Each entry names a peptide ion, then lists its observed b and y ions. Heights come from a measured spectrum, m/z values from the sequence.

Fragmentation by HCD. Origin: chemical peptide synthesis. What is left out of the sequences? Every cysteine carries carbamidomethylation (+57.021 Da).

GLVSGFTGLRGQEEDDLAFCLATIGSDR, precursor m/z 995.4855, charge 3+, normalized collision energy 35
171.113 | 51 b(2)
175.119 | 100 y(1)
270.181 | 22 b(3)
290.146 | 8 y(2)
357.213 | 10 b(4)
377.178 | 12 y(3)
434.199 | 79 y(4)
547.283 | 36 y(5)
570.279 | 5 y(10)^2+
648.331 | 69 y(6)
719.368 | 100 y(7)
719.372 | 100 b(8)
832.452 | 51 y(8)
832.456 | 51 b(9)
988.557 | 6 b(10)
992.483 | 83 y(9)
1077.000 | 6 y(19)^2+
1077.002 | 6 b(20)^2+
1133.542 | 9 y(20)^2+
1133.544 | 9 b(21)^2+
1139.551 | 81 y(10)
1162.053 | 9 y(21)^2+
1173.637 | 5 b(12)
1210.589 | 53 y(11)
1212.577 | 19 y(22)^2+
1314.622 | 18 y(24)^2+
1323.673 | 26 y(12)
1358.138 | 25 y(25)^2+
1438.699 | 12 y(13)
1546.750 | 7 b(15)
1661.777 | 24 b(16)

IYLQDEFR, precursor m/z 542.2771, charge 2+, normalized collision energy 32
175.119 | 6 y(1)
277.155 | 39 b(2)
322.187 | 13 y(2)
347.661 | 1 y(5)^2+
390.239 | 2 b(3)
404.203 | 3 y(6)^2+
451.230 | 14 y(3)
485.735 | 1 y(7)^2+
518.297 | 1 b(4)
566.257 | 23 y(4)
694.315 | 45 y(5)
762.367 | 1 b(6)
807.400 | 100 y(6)
970.463 | 34 y(7)

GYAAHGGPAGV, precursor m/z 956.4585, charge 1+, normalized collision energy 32
221.092 | 12 b(2)
246.145 | 2 y(3)
292.129 | 43 b(3)
343.198 | 26 y(4)
363.166 | 9 b(4)
400.219 | 24 y(5)
457.241 | 14 y(6)
500.225 | 83 b(5)
557.247 | 75 b(6)
594.299 | 100 y(7)
614.268 | 70 b(7)
665.337 | 23 y(8)
711.321 | 7 b(8)
736.374 | 17 y(9)
782.358 | 25 b(9)
839.379 | 20 b(10)
899.437 | 2 y(10)

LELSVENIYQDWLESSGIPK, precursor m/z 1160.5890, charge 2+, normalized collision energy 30
147.113 | 9 y(1)
243.134 | 77 b(2)
244.166 | 100 y(2)
356.218 | 17 b(3)
357.250 | 4 y(3)
414.271 | 13 y(4)
443.250 | 15 b(4)
501.303 | 16 y(5)
542.318 | 6 b(5)
588.335 | 33 y(6)
671.361 | 7 b(6)
717.378 | 22 y(7)
785.404 | 14 b(7)
830.462 | 18 y(8)
898.488 | 17 b(8)
1016.541 | 25 y(9)
1061.551 | 2 b(9)
1131.568 | 25 y(10)
1259.627 | 24 y(11)
1304.637 | 1 b(11)
1422.690 | 53 y(12)
1535.774 | 9 y(13)
1649.817 | 13 y(14)
1778.859 | 10 y(15)
1877.928 | 2 y(16)

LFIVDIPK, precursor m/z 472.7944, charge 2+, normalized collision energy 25
147.113 | 2 y(1)
244.166 | 21 y(2)
261.160 | 49 b(2)
342.718 | 6 y(6)^2+
357.250 | 5 y(3)
374.244 | 6 b(3)
416.252 | 7 y(7)^2+
472.277 | 39 y(4)
571.345 | 29 y(5)
588.339 | 3 b(5)
684.429 | 100 y(6)
831.497 | 23 y(7)

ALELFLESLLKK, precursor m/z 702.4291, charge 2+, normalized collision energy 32
147.113 | 22 y(1)
185.128 | 100 b(2)
275.208 | 25 y(2)
314.171 | 89 b(3)
388.292 | 12 y(3)
427.255 | 26 b(4)
489.305 | 5 y(8)^2+
501.376 | 5 y(4)
545.847 | 11 y(9)^2+
574.324 | 11 b(5)
588.408 | 18 y(5)
610.368 | 16 y(10)^2+
666.911 | 8 y(11)^2+
687.408 | 3 b(6)
717.451 | 35 y(6)
830.535 | 62 y(7)
977.603 | 78 y(8)
1090.687 | 36 y(9)
1219.730 | 32 y(10)

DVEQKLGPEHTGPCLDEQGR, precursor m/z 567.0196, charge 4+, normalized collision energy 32
175.119 | 5 y(1)
180.603 | 1 y(3)^2+
215.103 | 34 b(2)
232.140 | 16 y(2)
302.638 | 3 y(5)^2+
344.145 | 6 b(3)
359.180 | 1 y(6)^2+
360.199 | 32 y(3)
439.195 | 1 y(7)^2+
472.204 | 6 b(4)
487.722 | 9 y(8)^2+
489.242 | 57 y(4)
499.225 | 1 y(13)^3+
516.232 | 2 y(9)^2+
566.756 | 6 y(10)^2+
567.283 | 24 b(10)^2+
592.946 | 2 b(16)^3+
598.625 | 5 y(16)^3+
600.299 | 3 b(5)
604.269 | 100 y(5)
617.807 | 2 b(11)^2+
635.960 | 7 b(17)^3+
641.311 | 2 y(17)^3+
646.318 | 10 b(12)^2+
678.646 | 31 b(18)^3+
684.325 | 9 y(18)^3+
694.844 | 6 b(13)^2+
713.383 | 6 b(6)
717.348 | 29 y(19)^3+
717.353 | 29 y(6)
748.333 | 11 y(13)^2+
770.404 | 3 b(7)
774.859 | 17 b(14)^2+
776.844 | 26 y(14)^2+
831.401 | 2 b(15)^2+
833.386 | 15 y(15)^2+
877.383 | 5 y(7)
888.915 | 6 b(16)^2+
897.434 | 8 y(16)^2+
953.436 | 1 b(17)^2+
974.436 | 7 y(8)
996.500 | 1 b(9)
1031.458 | 11 y(9)
1132.505 | 6 y(10)
1234.606 | 1 b(11)
1291.628 | 1 b(12)